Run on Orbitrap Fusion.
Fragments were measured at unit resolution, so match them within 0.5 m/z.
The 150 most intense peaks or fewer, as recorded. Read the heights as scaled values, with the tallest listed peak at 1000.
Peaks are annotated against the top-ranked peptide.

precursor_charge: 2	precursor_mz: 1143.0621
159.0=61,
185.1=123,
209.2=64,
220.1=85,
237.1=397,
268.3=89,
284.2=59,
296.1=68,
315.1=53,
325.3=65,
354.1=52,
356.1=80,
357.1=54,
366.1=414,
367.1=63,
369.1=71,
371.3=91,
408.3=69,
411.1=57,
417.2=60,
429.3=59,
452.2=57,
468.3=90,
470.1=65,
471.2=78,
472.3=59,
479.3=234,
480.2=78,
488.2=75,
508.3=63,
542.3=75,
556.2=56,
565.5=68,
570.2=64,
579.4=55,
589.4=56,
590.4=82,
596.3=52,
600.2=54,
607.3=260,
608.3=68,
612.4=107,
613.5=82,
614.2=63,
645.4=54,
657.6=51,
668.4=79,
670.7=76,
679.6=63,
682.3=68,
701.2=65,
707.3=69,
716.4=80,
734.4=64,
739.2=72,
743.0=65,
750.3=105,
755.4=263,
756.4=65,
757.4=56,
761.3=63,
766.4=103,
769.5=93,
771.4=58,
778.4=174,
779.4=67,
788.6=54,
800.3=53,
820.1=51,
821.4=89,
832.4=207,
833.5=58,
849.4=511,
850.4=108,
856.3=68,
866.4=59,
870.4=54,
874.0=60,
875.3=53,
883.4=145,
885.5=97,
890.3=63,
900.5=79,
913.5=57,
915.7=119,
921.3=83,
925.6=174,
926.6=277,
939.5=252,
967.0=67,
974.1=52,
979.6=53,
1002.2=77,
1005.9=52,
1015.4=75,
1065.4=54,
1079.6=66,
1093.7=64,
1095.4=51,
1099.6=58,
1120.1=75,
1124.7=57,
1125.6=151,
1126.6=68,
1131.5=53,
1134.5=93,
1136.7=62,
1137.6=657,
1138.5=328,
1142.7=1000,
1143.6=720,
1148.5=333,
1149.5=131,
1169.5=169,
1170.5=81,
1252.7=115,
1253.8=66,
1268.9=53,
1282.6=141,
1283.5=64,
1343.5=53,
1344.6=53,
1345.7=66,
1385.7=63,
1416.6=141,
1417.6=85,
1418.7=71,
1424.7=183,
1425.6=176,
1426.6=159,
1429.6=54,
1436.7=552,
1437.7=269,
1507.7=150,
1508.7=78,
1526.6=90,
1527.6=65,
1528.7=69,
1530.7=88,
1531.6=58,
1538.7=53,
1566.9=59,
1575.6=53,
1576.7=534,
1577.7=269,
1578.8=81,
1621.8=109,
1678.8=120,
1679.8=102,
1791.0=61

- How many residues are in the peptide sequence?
  Peptide length = 22 residues.

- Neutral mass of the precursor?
  Neutral mass = 2 × (m/z − 1.00728) = 2284.110 Da.

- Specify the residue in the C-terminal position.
  That is lysine (K).

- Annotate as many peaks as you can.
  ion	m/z
y2 +LK[+8.0142]	268.3
y4 +EA	468.3
y6 +AE	668.4
y7 +S	755.4
y9 +AV	925.6
y11 +PD	1137.6
y12 +D	1252.7
y14 +PS	1436.7
y15 +A	1507.7
y16 +N	1621.8
y17 +G	1678.8
y21^2	1093.7
b2 +VH	237.1
b3 +E	366.1
b4 +L	479.3
b5 +Q	607.3
b7 +GN	778.4
b8 +A	849.4
b11 +PSD	1148.5
b15	1530.7
b19^2	974.1
b5-H2O	589.4
b7-NH3	761.3
b8-NH3	832.4
b10-H2O	1015.4
b11-NH3	1131.5
b13-NH3	1343.5
a2	209.2
a5	579.4
a7	750.3
a8	821.4
b3+i	367.1
b4+i	480.2
b5+i	608.3
y7+i	756.4
b7+i	779.4
b8-NH3+i	833.5
b8+i	850.4
y11+i	1138.5
b11+i	1149.5
y12+i	1253.8
b13-NH3+i	1344.6
y14+i	1437.7
y15+i	1508.7
b15+i	1531.6
y17+i	1679.8

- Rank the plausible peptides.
  VHELQGNAPSDPDAVSAEEALK[+8.0142]
Probability: 99%

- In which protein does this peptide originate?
  Elongator complex protein 1 (ELP1, O95163), residues 858 to 879.

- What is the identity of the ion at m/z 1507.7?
  m/z: 1507.7 | Ion: y15 | Description: the last 15 residues (APSDPDAVSAEEALK), charge 1+

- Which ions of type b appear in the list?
  b2, b3, b4, b5, b7, b8, b11, b15 and b19.

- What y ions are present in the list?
  y2, y4, y6, y7, y9, y11, y12, y14, y15, y16, y17 and y21.